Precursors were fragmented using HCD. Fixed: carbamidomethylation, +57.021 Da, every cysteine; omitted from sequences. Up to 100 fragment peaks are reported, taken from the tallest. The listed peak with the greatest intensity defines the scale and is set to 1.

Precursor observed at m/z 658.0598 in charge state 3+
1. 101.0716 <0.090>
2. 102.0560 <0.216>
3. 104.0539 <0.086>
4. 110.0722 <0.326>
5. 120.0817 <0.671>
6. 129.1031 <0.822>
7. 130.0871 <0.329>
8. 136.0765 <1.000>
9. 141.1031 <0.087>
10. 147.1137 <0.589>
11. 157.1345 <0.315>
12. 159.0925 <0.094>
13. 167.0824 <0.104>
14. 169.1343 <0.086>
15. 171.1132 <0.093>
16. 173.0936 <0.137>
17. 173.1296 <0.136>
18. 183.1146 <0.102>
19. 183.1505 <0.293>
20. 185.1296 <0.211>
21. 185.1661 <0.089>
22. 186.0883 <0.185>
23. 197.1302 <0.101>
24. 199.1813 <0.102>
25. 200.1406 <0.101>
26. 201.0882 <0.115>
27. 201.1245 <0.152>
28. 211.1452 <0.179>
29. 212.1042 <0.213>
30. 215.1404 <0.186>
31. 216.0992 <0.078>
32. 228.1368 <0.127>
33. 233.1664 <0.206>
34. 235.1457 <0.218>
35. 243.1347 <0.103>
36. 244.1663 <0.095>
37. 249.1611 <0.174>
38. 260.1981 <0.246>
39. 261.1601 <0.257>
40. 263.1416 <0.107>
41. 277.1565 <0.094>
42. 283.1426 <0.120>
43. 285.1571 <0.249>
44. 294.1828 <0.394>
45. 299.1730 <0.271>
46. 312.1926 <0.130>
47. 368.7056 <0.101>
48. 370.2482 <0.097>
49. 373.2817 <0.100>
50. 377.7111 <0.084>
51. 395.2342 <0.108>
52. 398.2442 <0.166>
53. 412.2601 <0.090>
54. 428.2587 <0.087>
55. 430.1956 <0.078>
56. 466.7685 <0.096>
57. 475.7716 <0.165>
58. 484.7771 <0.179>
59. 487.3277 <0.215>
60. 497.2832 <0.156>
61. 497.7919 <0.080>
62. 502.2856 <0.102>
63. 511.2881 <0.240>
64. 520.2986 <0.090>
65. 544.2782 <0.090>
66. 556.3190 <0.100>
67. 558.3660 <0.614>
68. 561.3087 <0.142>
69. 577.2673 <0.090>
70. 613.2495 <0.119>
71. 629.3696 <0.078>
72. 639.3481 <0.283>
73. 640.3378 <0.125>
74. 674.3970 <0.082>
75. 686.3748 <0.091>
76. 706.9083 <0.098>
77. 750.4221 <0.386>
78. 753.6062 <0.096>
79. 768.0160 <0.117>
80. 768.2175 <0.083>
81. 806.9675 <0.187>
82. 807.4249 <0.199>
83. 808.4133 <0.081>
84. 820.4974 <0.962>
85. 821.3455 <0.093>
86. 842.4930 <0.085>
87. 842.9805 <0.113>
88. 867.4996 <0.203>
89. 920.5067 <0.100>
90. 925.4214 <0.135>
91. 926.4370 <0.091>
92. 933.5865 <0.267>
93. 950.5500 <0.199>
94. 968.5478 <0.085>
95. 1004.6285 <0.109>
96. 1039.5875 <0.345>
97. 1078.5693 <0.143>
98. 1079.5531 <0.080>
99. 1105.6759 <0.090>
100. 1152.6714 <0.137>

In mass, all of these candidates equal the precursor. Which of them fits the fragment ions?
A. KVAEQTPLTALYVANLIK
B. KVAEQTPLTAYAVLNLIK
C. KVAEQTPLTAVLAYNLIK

A; KVAEQTPLTALYVANLIK. b and y ions matched: 19 for A, 16 for B and 16 for C.

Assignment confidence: 0.99
Peak assignments: immonium Y = 136.08 | y(7) = 820.50 | y(1)-H2O = 129.10 | y(5) = 558.37 | y(1) = 147.11 | int(TPL-H2O) = 294.18 | b(10) = 1039.59 | y(1)-NH3 = 130.09 | b(6)-H2O = 639.35 | int(ANL) = 299.17 | y(8) = 933.59 | int(VAN) = 285.16 | y(2) = 260.20 | b(10)-H2O++ = 511.29 | immonium E = 102.06 | y(4) = 487.33 | b(8) = 867.50 | b(9)-H2O = 950.55 | b(2)-NH3 = 211.15 | b(9)++ = 484.78 | int(VANL) = 398.24 | b(9)-H2O++ = 475.77 | b(11) = 1152.67 | int(TPL) = 312.19 | b(6)-NH3 = 640.34 | y(9) = 1004.63 | b(7)-H2O++ = 368.71 | b(5) = 556.32 | y(3) = 373.28 | y(4)++ = 244.17 | y(10) = 1105.68 | immonium Q = 101.07 | b(10)++ = 520.30 | int(ANLI) = 412.26 | b(4) = 428.26 | b(3)-H2O++ = 141.10 | b(9) = 968.55 | b(7)++ = 377.71 | int(AEQT) = 430.20